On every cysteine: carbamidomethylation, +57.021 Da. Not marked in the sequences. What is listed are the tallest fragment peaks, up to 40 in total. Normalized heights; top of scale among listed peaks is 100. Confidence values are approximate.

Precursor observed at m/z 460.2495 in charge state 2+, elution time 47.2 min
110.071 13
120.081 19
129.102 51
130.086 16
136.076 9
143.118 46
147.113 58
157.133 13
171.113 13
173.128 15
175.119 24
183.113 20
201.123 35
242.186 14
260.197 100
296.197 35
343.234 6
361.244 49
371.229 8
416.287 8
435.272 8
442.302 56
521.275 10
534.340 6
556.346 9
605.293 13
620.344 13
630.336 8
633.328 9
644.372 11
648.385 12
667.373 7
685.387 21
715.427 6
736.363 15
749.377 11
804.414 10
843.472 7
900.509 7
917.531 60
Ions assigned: y1-H2O 129.102; y1-NH3 130.086; a2 143.118; y1 147.113; b2 171.113; y2-H2O 242.186; y2 260.197; y3-CH4SO 343.234; y4 521.275; y5-CH4SO 556.346; y5 620.344; y6-CH4SO 685.387
What it could be:
  GLEVNM(+15.99)IK (confidence 99%)
PTMs: oxidation on M6
Molecular formula: C39H70N10O13S
Calculated monoisotopic mass: 918.4845 Da
Error: -0.0 ppm
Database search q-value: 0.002
Observed mass: 918.484 Da
Cleavage: one end was not made by the enzyme

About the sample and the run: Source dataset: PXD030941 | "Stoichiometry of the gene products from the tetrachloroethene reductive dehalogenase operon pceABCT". Cell-free extracts and soluble and membrane fractions from cultures grown on H2 with tetrachloroethene were analysed by discovery shotgun proteomics. These runs guided peptide selection for a targeted, heavy-peptide quantification. The digest was prepared with trypsin. Instrument for these spectra: Orbitrap Exploris 480.